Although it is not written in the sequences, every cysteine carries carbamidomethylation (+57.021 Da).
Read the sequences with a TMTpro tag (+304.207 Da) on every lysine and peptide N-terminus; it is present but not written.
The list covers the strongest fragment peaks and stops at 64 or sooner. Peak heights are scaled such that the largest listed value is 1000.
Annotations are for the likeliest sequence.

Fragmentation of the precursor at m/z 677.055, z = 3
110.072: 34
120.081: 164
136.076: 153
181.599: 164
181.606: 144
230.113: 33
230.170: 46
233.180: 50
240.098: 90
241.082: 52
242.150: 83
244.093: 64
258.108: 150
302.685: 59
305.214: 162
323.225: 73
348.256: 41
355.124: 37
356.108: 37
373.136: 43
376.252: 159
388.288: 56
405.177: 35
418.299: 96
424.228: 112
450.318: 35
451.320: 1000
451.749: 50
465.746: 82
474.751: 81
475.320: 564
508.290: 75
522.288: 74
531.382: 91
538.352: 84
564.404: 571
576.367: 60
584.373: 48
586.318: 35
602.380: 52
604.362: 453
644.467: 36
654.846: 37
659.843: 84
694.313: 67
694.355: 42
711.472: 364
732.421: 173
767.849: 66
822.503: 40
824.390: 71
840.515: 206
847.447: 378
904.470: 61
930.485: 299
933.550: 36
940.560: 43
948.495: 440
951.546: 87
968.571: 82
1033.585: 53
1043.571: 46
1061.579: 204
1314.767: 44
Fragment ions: 120.081 Imm-F, 230.113 int EQ-CO, 240.098 int EQ-H2O, 242.150 int LQ, 244.093 int QD, 258.108 int EQ, 305.214 tag ion, 348.256 a1, 355.124 int EQD-H2O, 373.136 int EQD, 376.252 b1, 405.177 int QEF, 451.320 y1, 475.320 b2, 564.404 y2, 576.367 a3, 604.362 b3, 711.472 y3, 732.421 b4, 822.503 y4-H2O, 840.515 y4, 847.447 b5, 930.485 b6-H2O, 948.495 b6, 951.546 y5-NH3, 968.571 y5, 1033.585 a7, 1043.571 b7-H2O, 1061.579 b7
Potential peptides: {"AVEQDTLQEFLK": "almost certain"}
Elemental formula: C79[13C]14H151N17[15N]4O28; Theoretical neutral mass: 2028.1389 Da; Organism: Mus musculus

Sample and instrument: Material from Mus musculus was analysed. Reduction, alkylation, SP3 cleanup, trypsin/Lys-C digestion, TMTpro-16plex labelling, pooling, basic pH reverse-phase fractionation (24 fractions, 12 analysed), stage-tip desalting, LC-MS/MS on Orbitrap Eclipse. Conditions of this sample: multiplex: pooled TMTpro-16plex channels of mixed experimental conditions. The protein sample was treated with trypsin for digestion. Fragmentation: HCD; instrument: Orbitrap Eclipse.